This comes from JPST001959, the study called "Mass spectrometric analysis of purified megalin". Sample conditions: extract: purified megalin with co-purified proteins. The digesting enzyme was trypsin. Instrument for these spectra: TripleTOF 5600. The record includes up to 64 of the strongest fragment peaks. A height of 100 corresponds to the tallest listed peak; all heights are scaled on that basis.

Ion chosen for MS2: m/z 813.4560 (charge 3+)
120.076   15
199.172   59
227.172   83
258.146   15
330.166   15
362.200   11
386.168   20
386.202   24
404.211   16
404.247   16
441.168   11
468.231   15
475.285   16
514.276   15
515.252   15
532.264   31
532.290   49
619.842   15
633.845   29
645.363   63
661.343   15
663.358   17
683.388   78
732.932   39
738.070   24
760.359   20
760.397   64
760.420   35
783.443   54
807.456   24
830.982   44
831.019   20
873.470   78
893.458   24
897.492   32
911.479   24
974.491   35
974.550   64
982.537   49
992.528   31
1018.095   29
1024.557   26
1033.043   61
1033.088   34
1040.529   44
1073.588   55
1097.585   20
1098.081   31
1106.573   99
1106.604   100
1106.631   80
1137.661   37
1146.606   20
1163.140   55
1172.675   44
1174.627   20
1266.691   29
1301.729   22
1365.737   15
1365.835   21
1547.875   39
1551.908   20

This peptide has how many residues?
Peptide length = 21 residues.

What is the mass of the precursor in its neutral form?
2437.346 Da, calculated as (m/z − 1.00728) × 3.

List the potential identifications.
ILFTGNLQHLEVVTLDIQEQK [0.99]

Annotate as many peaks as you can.
227.172 → b2
258.146 → y2-NH3
330.166 → int TLD
386.168 → int QEQ
386.202 → y3-H2O
404.211 → y3
475.285 → b4
515.252 → y4-NH3
532.264 → y4
633.845 → b11++
645.363 → y5
683.388 → b12++
760.397 → y6
783.443 → b14++
807.456 → precursor-H2O+++
830.982 → b15-H2O++
873.470 → y7
897.492 → b16++
982.537 → y17++
1024.557 → b9
1033.043 → y18++
1073.588 → y9
1097.585 → y19-H2O++
1098.081 → y19-NH3++
1106.573 → y19++
1137.661 → b10
1146.606 → b20++
1163.140 → y20++
1172.675 → y10
1266.691 → b11
1365.737 → b12
1547.875 → b14-H2O

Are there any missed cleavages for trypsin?
No missed sites.

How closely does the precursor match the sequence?
Against the calculated m/z of 813.4478, the error is +10.0 ppm.

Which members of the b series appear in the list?
b2, b4, b9, b10, b11, b12, b14, b16 and b20.